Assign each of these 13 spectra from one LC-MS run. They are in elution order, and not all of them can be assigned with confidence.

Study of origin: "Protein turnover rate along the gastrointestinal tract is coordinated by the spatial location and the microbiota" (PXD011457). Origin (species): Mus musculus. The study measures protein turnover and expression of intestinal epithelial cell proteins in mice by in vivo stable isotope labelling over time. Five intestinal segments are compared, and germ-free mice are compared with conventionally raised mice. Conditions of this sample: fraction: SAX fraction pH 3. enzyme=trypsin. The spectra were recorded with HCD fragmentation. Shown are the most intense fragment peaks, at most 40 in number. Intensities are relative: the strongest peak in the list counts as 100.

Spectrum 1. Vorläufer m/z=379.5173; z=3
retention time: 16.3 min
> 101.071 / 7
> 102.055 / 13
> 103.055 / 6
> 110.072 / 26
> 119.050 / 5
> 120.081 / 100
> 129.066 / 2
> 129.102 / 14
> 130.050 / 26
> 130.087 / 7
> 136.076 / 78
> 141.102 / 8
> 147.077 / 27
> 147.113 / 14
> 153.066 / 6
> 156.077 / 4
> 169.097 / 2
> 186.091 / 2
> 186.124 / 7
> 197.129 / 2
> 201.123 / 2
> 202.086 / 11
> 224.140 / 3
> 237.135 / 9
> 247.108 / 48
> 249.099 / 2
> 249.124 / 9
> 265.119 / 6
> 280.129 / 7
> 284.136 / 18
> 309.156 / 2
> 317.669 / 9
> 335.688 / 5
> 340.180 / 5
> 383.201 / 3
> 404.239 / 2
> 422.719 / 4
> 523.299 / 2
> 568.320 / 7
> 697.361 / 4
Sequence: EYFEK[Carbamidomethyl]VHQ, probability 75%
Assigned peaks:
- 120.08: immonium F
- 136.08: immonium Y
- 147.08: y(1)+
- 110.07: immonium H
- 130.05: y(1)-NH3+
- 284.14: y(2)+
- 102.06: a(1)+
- 237.14: internal VH
- 568.32: y(4)+
- 101.07: immonium Q
- 265.12: a(2)+
- 340.18: y(5)-H2O++
- 422.72: y(6)++
- 697.36: y(5)+
- 383.20: y(3)+
- 129.07: y(1)-H2O+

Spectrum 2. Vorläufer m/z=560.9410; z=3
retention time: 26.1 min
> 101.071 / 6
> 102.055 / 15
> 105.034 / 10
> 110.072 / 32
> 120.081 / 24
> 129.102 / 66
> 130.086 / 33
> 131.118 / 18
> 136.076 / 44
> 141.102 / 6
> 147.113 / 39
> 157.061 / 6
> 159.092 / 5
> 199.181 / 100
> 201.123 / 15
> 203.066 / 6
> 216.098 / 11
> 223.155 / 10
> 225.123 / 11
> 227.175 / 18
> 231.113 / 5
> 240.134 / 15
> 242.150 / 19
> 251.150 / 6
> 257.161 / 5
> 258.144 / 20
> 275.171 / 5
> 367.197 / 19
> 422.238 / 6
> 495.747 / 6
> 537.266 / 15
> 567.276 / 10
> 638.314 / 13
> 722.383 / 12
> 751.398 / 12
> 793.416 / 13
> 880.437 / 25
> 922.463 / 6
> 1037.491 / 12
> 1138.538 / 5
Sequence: LLSDNTDEAK[Carbamidomethyl]DFQK, probability 90%
Formula: C71H113N19O28 | Bonds covered: 10 of 13 | Order not shown by the fragments: S3-N5
Assigned peaks:
- 199.18: a(2)+
- 129.10: y(1)-H2O+
- 147.11: y(1)+
- 130.09: y(1)-NH3+
- 120.08: immonium F
- 258.14: y(2)-NH3+
- 227.18: b(2)+
- 201.12: internal LS
- 537.27: y(4)+
- 102.06: immonium E
- 793.42: y(6)+
- 1037.49: y(8)+
- 722.38: y(5)+
- 216.10: internal NT
- 203.07: internal SD
- 101.07: immonium Q
- 422.24: y(3)+
- 922.46: y(7)+
- 257.16: y(2)-H2O+
- 275.17: y(2)+
- 1138.54: y(9)+

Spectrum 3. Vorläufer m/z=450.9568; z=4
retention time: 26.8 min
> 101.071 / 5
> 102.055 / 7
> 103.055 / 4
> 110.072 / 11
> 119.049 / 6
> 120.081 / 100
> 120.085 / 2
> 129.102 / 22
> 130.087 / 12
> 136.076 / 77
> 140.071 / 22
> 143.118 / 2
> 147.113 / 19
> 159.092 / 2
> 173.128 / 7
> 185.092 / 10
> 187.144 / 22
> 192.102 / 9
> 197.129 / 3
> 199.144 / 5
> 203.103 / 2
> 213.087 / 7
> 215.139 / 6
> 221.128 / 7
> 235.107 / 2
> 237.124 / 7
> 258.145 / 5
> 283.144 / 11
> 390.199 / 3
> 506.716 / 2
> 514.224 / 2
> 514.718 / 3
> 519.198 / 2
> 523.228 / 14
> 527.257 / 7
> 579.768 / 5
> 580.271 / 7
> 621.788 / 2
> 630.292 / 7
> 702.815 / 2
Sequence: ETFYTLSC[Carbamidomethyl]RDHNEK picked at isotope +1, probability 90%
Formula: C76H114N22O27S | Bonds covered: 6 of 13 | Order not shown by the fragments: E1-Y4, T5-L6, S7-R9, N12-E13
Assigned peaks:
- 120.08: immonium F
- 136.08: immonium Y
- 187.14: internal TL-CO
- 129.10: y(1)-H2O+
- 147.11: y(1)+
- 523.23: y(8)++
- 130.09: y(1)-NH3+
- 110.07: immonium H
- 102.06: a(1)+
- 630.29: y(10)++
- 580.27: b(9)++ M+1
- 527.26: y(4)+
- 213.09: b(2)-H2O+
- 215.14: internal TL
- 258.15: y(2)-H2O+
- 579.77: b(9)++
- 514.72: y(8)-NH3++
- 390.20: y(3)+
- 197.13: internal TL-H2O
- 203.10: a(2)+
- 514.22: y(8)-H2O++
- 702.82: y(11)-H2O++
- 519.20: internal SC[Carbamidomethyl]RD

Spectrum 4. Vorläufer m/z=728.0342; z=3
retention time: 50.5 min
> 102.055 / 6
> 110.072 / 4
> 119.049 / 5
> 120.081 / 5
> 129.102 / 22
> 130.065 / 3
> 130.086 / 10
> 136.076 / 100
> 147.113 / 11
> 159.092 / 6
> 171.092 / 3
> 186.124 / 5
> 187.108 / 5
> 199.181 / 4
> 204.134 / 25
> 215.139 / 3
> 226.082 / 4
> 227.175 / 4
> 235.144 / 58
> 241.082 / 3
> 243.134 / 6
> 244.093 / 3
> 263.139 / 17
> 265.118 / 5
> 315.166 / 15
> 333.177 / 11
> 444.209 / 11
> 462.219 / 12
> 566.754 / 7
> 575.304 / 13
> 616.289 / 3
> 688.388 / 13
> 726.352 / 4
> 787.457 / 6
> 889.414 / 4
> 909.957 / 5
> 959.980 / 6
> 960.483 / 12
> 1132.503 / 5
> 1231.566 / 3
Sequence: VYTGPNRAEYNEVLLEEGK picked at isotope +1, probability 85%
Formula: C96H149N25O33 | Bonds covered: 8 of 18 | Order not shown by the fragments: V1-Y2, T3-E12
Assigned peaks:
- 136.08: immonium Y
- 235.14: a(2)+
- 204.13: y(2)+
- 129.10: y(1)-H2O+
- 263.14: b(2)+
- 315.17: y(3)-H2O+
- 575.30: y(5)+
- 688.39: y(6)+
- 960.48: y(17)++ M+1
- 462.22: y(4)+
- 147.11: y(1)+
- 333.18: y(3)+
- 444.21: y(4)-H2O+
- 130.09: y(1)-NH3+
- 787.46: y(7)+
- 959.98: y(17)++
- 243.13: internal LE
- 102.06: immonium E
- 187.11: y(2)-NH3+
- 186.12: y(2)-H2O+
- 265.12: internal YT
- 226.08: internal NE-H2O
- 199.18: internal LL-CO
- 227.18: internal LL
- 215.14: internal LE-CO
- 244.09: internal NE

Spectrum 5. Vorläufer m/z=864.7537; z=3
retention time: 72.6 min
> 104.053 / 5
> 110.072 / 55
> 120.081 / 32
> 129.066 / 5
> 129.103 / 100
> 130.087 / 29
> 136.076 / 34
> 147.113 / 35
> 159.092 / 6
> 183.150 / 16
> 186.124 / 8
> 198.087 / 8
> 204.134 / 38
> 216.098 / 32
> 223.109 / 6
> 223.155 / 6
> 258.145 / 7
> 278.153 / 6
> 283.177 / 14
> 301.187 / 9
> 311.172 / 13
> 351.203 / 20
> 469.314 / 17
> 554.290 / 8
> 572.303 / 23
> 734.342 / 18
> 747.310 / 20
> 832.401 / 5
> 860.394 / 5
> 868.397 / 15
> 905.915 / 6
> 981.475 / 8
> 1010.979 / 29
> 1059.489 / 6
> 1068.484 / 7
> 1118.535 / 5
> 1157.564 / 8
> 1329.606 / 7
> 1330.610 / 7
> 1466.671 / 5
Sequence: AGSLKDPLLDDHGDFIRMC[Carbamidomethyl]TAMK picked at isotope +1, probability 90%
Formula: C110H179N31O35S3 | Bonds covered: 8 of 22 | Order not shown by the fragments: A1-G2, L4-D6, P7-D11, G13-D14, F15-A21
Assigned peaks:
- 129.10: y(1)-H2O+
- 110.07: immonium H
- 147.11: y(1)+
- 120.08: immonium F
- 216.10: b(3)+
- 130.09: y(1)-NH3+
- 572.30: b(6)+
- 311.17: b(4)-H2O+
- 554.29: b(6)-H2O+
- 1157.56: y(9)+
- 198.09: b(3)-H2O+
- 258.15: internal GSL
- 1330.61: y(11)+ M+1
- 1329.61: y(11)+
- 278.15: y(2)+
- 129.07: b(2)+
- 104.05: immonium M
- 1466.67: y(12)+

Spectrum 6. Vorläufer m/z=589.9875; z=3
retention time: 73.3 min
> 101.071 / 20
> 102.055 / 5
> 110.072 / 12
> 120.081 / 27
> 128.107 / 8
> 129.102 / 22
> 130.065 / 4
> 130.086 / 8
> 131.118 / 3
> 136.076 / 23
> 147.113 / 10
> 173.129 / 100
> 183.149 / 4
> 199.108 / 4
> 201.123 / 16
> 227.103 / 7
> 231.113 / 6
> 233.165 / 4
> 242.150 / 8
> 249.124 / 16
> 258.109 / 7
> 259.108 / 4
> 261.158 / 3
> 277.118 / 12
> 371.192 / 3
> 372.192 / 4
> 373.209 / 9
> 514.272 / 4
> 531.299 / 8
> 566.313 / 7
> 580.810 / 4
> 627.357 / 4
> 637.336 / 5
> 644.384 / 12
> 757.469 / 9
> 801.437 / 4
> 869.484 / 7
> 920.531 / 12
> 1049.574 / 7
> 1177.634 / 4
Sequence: TVEFLQEYIINRNK picked at isotope +1, probability 99%
Formula: C80H127N21O24 | Bonds covered: 9 of 13 | Order not shown by the fragments: T1-V2, E3-L5, N11-R12
Assigned peaks:
- 173.13: a(2)+
- 120.08: immonium F
- 136.08: immonium Y
- 129.10: y(1)-H2O+
- 101.07: immonium Q
- 201.12: b(2)+
- 249.12: internal EF-CO
- 644.38: y(5)+
- 920.53: y(7)+
- 277.12: internal EF
- 147.11: y(1)+
- 757.47: y(6)+
- 531.30: y(4)+
- 130.09: y(1)-NH3+
- 242.15: internal LQ
- 1049.57: y(8)+
- 258.11: internal QE
- 102.06: immonium E
- 514.27: y(4)-NH3+
- 1177.63: y(9)+
- 627.36: y(5)-NH3+
- 259.11: internal EF-H2O
- 580.81: y(9)-NH3++
- 371.19: internal LQE
- 261.16: y(2)+

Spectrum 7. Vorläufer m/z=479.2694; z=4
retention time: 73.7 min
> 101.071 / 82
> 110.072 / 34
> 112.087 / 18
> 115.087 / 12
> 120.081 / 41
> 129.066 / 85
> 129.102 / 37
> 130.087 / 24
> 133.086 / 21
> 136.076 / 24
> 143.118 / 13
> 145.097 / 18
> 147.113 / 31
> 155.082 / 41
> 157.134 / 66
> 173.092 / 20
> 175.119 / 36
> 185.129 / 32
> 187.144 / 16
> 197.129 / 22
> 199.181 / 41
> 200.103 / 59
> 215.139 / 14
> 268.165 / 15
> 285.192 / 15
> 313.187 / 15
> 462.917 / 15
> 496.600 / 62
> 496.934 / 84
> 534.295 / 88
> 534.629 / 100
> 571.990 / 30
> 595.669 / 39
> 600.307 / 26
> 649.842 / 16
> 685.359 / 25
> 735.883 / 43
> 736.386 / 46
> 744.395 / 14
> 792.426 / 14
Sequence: GAALITAVAC[Carbamidomethyl]RIREAGQR picked at isotope +1, probability 80%
Assigned peaks:
- 534.63: y(14)+++ M+1
- 534.30: y(14)+++
- 129.07: b(2)+
- 496.93: y(13)+++ M+1
- 101.07: a(2)+
- 157.13: internal AL-CO
- 496.60: y(13)+++
- 200.10: b(3)+
- 736.39: y(13)-NH3++ M+1
- 735.88: y(13)-NH3++
- 155.08: internal TA-H2O
- 595.67: y(16)+++
- 175.12: y(1)+
- 185.13: internal AL
- 571.99: y(15)+++
- 600.31: y(10)-NH3++
- 685.36: y(12)-NH3++
- 197.13: internal IT-H2O
- 173.09: internal TA
- 145.10: internal TA-CO
- 112.09: immonium R-NH3
- 649.84: y(11)-NH3++
- 187.14: internal IT-CO
- 285.19: a(4)+
- 313.19: b(4)+
- 462.92: y(12)+++
- 744.40: y(13)++
- 215.14: internal IT
- 792.43: y(14)-NH3++

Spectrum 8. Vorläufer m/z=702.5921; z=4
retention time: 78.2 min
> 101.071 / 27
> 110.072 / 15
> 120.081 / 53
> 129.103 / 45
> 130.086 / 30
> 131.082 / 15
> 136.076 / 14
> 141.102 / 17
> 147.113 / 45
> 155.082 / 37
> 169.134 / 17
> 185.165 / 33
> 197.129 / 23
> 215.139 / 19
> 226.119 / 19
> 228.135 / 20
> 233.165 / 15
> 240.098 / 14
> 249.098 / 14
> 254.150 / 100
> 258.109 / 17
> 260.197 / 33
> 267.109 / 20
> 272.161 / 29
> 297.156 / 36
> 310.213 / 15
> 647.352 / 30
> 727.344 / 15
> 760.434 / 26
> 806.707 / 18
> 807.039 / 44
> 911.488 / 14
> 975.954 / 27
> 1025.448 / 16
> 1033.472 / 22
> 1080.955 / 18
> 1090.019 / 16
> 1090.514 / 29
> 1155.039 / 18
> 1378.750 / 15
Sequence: GTLVQELDFENEGRNAERC[Carbamidomethyl]AQELK picked at isotope +1, probability 90%
Formula: C116H188N36O43S | Bonds covered: 7 of 23 | Order not shown by the fragments: G1-L3, V4-E6, F9-Q21
Assigned peaks:
- 254.15: b(3)-H2O+
- 120.08: immonium F
- 129.10: y(1)-H2O+
- 147.11: y(1)+
- 807.04: b(21)+++ M+1
- 260.20: y(2)+
- 130.09: y(1)-NH3+
- 1090.51: y(18)++ M+1
- 272.16: b(3)+
- 101.07: immonium Q
- 975.95: y(16)++
- 1033.47: y(17)++
- 806.71: b(21)+++
- 1090.02: y(18)++
- 131.08: a(2)+

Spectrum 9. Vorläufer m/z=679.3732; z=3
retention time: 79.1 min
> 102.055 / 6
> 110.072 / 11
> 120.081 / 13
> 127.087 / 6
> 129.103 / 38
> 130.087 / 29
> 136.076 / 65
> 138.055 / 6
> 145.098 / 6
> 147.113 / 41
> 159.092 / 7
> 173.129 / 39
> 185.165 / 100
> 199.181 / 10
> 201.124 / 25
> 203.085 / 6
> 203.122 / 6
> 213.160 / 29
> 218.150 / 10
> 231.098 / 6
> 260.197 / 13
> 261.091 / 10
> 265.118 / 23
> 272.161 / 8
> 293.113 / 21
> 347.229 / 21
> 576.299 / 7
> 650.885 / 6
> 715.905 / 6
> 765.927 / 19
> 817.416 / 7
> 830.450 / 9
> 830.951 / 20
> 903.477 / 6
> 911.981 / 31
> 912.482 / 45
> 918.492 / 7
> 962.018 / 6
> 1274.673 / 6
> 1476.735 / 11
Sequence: LVYETELLRTQLNDSLK picked at isotope +1, probability 99%
Formula: C90H151N23O30 | Bonds covered: 9 of 16 | Order not shown by the fragments: L1-V2, T5-E6, L7-R9, T10-L12, N13-D14
Assigned peaks:
- 185.17: a(2)+
- 136.08: immonium Y
- 912.48: y(15)++ M+1
- 147.11: y(1)+
- 173.13: internal SL-CO
- 129.10: y(1)-H2O+
- 911.98: y(15)++
- 213.16: b(2)+
- 130.09: y(1)-NH3+
- 201.12: internal SL
- 265.12: internal YE-CO
- 347.23: y(3)+
- 293.11: internal YE
- 830.95: y(14)++ M+1
- 765.93: y(13)++
- 260.20: y(2)+
- 830.45: y(14)++
- 576.30: y(5)+
- 918.49: y(8)+
- 650.89: y(11)++
- 231.10: internal ET
- 102.06: immonium E
- 903.48: y(15)-NH3++

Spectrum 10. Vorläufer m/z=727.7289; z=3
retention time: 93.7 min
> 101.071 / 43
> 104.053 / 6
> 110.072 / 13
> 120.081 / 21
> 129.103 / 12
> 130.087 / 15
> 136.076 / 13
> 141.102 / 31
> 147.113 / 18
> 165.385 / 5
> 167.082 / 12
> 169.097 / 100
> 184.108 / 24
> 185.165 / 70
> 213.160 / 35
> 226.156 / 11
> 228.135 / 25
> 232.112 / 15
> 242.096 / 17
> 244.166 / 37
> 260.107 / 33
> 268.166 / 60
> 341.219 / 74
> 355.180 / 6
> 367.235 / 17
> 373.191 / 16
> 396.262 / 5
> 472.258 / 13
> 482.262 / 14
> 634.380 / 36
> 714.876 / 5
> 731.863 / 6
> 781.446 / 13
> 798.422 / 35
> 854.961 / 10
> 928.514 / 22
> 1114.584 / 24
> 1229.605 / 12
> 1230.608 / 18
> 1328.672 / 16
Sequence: LVQMIPAVVDGEFFPRHPK picked at isotope +1, probability 99%
Formula: C102H158N26O25S | Bonds covered: 12 of 18 | Order not shown by the fragments: L1-V2, P6-V8, G11-E12, P15-H17
Assigned peaks:
- 169.10: internal PA
- 341.22: b(3)+
- 185.17: a(2)+
- 268.17: internal PAV
- 101.07: immonium Q
- 244.17: y(2)+
- 634.38: y(5)+
- 798.42: y(14)++
- 213.16: b(2)+
- 260.11: internal QM
- 141.10: internal PA-CO
- 228.14: internal VQ
- 1114.58: y(9)+
- 928.51: y(7)+
- 120.08: immonium F
- 1230.61: y(10)+ M+1
- 147.11: y(1)+
- 367.24: internal PAVV
- 373.19: internal QMI
- 1328.67: y(11)+
- 232.11: internal QM-CO
- 130.09: y(1)-NH3+
- 482.26: internal PAVVD
- 472.26: b(4)+
- 781.45: y(6)+
- 110.07: immonium H
- 129.10: y(1)-H2O+
- 1229.61: y(10)+
- 226.16: y(2)-H2O+
- 854.96: y(15)++
- 104.05: immonium M

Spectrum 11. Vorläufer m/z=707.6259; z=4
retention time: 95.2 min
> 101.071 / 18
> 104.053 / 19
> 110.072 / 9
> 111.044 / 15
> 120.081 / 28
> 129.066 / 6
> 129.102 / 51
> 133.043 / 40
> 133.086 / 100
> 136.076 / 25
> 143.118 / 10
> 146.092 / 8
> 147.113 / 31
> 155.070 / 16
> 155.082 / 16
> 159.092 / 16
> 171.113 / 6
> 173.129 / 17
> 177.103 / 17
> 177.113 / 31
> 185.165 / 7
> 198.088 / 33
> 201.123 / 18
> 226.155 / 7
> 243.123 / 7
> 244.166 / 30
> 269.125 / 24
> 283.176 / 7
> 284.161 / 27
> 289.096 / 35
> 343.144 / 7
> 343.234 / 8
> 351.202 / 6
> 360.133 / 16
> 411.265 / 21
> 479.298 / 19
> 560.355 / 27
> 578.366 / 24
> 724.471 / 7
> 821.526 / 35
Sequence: AGC[Carbamidomethyl]AVTSLLASELTKDDAMAPGPVKVPK picked at isotope +1, probability 90%
Formula: C122H208N32O40S2 | Bonds covered: 8 of 27 | Order not shown by the fragments: A1-G2, V5-A20, G22-K25
Assigned peaks:
- 129.10: y(1)-H2O+
- 133.04: immonium C(cam)
- 289.10: b(3)+
- 821.53: y(8)+
- 147.11: y(1)+
- 244.17: y(2)+
- 578.37: internal PGPVKV
- 411.27: y(8)++
- 479.30: internal PGPVK
- 104.05: immonium M
- 101.07: a(2)+
- 360.13: b(4)+
- 343.23: y(3)+
- 724.47: y(7)+
- 226.16: y(2)-H2O+
- 129.07: b(2)+
- 351.20: internal PGPV

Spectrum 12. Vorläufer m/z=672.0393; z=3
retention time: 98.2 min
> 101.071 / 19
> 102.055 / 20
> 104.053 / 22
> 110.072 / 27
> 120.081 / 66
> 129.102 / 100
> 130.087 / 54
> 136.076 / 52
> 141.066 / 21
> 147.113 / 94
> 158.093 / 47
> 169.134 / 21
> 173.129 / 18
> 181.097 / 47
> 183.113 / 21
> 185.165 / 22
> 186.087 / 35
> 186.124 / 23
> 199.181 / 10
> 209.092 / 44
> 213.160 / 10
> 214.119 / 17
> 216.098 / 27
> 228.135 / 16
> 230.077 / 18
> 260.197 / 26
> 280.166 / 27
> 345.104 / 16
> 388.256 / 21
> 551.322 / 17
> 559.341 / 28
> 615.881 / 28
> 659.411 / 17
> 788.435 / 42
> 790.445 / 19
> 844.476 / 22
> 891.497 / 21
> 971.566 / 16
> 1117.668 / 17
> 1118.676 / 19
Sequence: EPVLNDDLPSRLLYGAIK picked at isotope +1, probability 90%
Formula: C91H149N23O28 | Bonds covered: 7 of 17 | Order not shown by the fragments: E1-V3, L4-D7, P9-L13, G15-A16
Assigned peaks:
- 129.10: y(1)-H2O+
- 147.11: y(1)+
- 130.09: y(1)-NH3+
- 136.08: immonium Y
- 209.09: b(2)-H2O+
- 559.34: y(10)++
- 615.88: y(11)++
- 260.20: y(2)+
- 844.48: y(15)++
- 388.26: y(4)+
- 102.06: a(1)+
- 1118.68: y(10)+ M+1
- 1117.67: y(10)+
- 551.32: y(5)+
- 345.10: internal NDD

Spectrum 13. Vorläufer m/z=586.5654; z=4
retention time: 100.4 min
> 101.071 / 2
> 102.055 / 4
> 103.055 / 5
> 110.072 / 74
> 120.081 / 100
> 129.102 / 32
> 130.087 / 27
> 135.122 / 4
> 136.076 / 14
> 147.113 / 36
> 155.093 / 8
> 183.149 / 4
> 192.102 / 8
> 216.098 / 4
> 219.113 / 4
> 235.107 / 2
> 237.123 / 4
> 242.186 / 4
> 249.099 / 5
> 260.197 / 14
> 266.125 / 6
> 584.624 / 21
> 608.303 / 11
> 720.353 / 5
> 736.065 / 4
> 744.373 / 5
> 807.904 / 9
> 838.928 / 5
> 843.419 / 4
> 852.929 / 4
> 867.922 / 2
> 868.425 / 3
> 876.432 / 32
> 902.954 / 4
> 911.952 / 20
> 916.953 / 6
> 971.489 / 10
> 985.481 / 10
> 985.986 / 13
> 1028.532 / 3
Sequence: HQGRFQTSGPARDVVDAFLLK picked at isotope +1, probability 90%
Formula: C104H164N32O30 | Bonds covered: 6 of 20 | Order not shown by the fragments: H1-Q2, G3-D16
Assigned peaks:
- 120.08: immonium F
- 110.07: immonium H
- 147.11: y(1)+
- 876.43: b(16)++
- 129.10: y(1)-H2O+
- 130.09: y(1)-NH3+
- 584.62: b(16)+++
- 911.95: b(17)++
- 260.20: y(2)+
- 985.99: b(18)++ M+1
- 608.30: b(17)+++
- 985.48: b(18)++
- 266.13: b(2)+
- 249.10: b(2)-NH3+
- 219.11: internal AF
- 902.95: b(17)-H2O++
- 242.19: y(2)-H2O+
- 868.43: b(16)-NH3++ M+1
- 101.07: immonium Q
- 867.92: b(16)-NH3++